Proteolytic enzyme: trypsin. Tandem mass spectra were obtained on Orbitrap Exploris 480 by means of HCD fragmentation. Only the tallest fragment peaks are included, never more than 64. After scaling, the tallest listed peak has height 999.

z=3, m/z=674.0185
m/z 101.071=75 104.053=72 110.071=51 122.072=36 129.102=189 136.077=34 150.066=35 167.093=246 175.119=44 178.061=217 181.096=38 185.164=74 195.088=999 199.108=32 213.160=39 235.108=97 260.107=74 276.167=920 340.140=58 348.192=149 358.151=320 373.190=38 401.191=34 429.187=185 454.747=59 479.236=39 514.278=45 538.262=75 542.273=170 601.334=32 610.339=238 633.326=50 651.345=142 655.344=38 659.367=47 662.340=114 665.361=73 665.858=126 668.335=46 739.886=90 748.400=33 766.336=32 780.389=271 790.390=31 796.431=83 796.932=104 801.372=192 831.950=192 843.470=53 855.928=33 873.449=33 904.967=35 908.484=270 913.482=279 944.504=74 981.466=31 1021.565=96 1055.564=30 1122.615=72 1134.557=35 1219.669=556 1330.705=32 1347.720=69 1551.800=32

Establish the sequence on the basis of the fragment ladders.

Precursor at m/z 674.0185 and 3+, hence neutral mass 2019.034 Da.

y series | from C-terminus | start H2O + H+ (19.018):
y1 175.119: +156.101 = R
y2 276.167: +101.048 = T
y4 538.262: +262.095 = perhaps D + F, or M + M (order unknown)
y5 651.345: +113.083 = L/I
y6 780.389: +129.044 = E
y7 908.484: +128.095 = K
y8 1021.565: +113.081 = L/I
y9 1122.615: +101.050 = T
y10 1219.669: +97.054 = P
y11 1347.720: +128.051 = Q
Final y -> MH+: 672.32 = a gap, not read here

b ladder, starting at 1.007 for a proton, read from the N-terminus:
b2 195.088: +194.081 = perhaps G + H (order unknown)
b3 358.151: +163.063 = Y
b4 429.187: +71.036 = A
b5 542.273: +113.086 = L/I
b7 801.372: +259.099 = perhaps C + R, or M + Q (order unknown)

Across the two ladders, b 542.273 to the complement of y 1347.720: 131.06 = M

Sequence with mass gaps: [194.081]YALMQPTLKEL[262.095]TR. L is written for L/I.

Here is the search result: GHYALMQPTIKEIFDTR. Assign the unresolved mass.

GH weighs 194.080, for the gap of 194.081.
FD weighs 262.095, for the gap of 262.095.
Calculated mass 2019.025 Da; observed 2019.034 Da.

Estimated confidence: 99%
Fragment ions: 101.071 (imm(Q)) | 104.053 (imm(M)) | 110.071 (imm(H)) | 136.077 (imm(Y)) | 167.093 (a2) | 175.119 (y1) | 181.096 (int PT-H2O) | 195.088 (b2) | 199.108 (int PT) | 235.108 (int YA) | 260.107 (int MQ) | 276.167 (y2) | 340.140 (b3-H2O) | 348.192 (int YAL) | 358.151 (b3) | 373.190 (int LMQ) | 401.191 (b7++) | 429.187 (b4) | 454.747 (y7++) | 479.236 (int YALM) | 514.278 (a5) | 538.262 (y4) | 542.273 (b5) | 601.334 (y10-H2O++) | 610.339 (y10++) | 651.345 (y5) | 665.361 (y11-H2O++) | 665.858 (y11-NH3++) | 668.335 (p-NH3+++) | 739.886 (y12++) | 780.389 (y6) | 796.431 (y13++) | 796.932 (y13++ 13C) | 801.372 (b7) | 831.950 (y14++) | 904.967 (y15-NH3++) | 908.484 (y7) | 913.482 (y15++) | 981.466 (b9-H2O) | 1021.565 (y8) | 1122.615 (y9) | 1219.669 (y10) | 1330.705 (y11-NH3) | 1347.720 (y11)